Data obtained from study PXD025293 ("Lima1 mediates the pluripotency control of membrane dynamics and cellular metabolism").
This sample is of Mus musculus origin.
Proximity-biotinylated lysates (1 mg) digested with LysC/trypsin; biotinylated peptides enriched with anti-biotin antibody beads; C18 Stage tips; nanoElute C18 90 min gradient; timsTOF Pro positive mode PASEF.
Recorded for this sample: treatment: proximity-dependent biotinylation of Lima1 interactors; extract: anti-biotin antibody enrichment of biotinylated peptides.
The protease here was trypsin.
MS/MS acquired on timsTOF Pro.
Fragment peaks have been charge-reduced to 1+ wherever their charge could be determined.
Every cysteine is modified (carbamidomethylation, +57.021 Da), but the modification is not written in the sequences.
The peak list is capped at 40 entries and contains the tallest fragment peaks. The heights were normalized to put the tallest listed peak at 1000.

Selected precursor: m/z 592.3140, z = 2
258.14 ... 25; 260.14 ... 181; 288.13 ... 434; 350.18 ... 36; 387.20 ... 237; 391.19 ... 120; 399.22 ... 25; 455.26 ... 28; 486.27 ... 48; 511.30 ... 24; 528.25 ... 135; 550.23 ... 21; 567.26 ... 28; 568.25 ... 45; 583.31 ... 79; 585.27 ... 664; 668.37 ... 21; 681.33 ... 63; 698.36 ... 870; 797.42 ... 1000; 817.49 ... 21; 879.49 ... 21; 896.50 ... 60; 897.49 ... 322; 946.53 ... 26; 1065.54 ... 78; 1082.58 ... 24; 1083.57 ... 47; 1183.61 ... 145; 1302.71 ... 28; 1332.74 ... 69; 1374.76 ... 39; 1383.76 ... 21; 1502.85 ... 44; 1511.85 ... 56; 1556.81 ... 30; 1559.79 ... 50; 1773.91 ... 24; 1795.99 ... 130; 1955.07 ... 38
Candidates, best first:
1) TWVVLGHSER - 99%
Molecular formula: C53H82N16O15; Calculated monoisotopic mass: 1182.6146 Da; Precursor mass error: -0.9 ppm; Explained intensity: 79%; Backbone bonds with an ion: 7 of 9; Organism: Mus musculus; Measured neutral mass: 1182.613 Da; Residues the ladder does not order: S8-R10
Peak annotations:
m/z 391.19: y3
m/z 528.25: y4
m/z 585.27: y5
m/z 698.36: y6
m/z 797.42: y7
m/z 399.22: y7++
m/z 896.50: y8
m/z 1082.58: y9
m/z 288.13: b2
m/z 387.20: b3
m/z 486.27: b4
m/z 567.26: y5-H2O
m/z 568.25: y5-NH3
m/z 681.33: y6-NH3
m/z 1065.54: y9-NH3
m/z 260.14: a2
m/z 583.31: precursor-H2O++
m/z 1183.61: precursor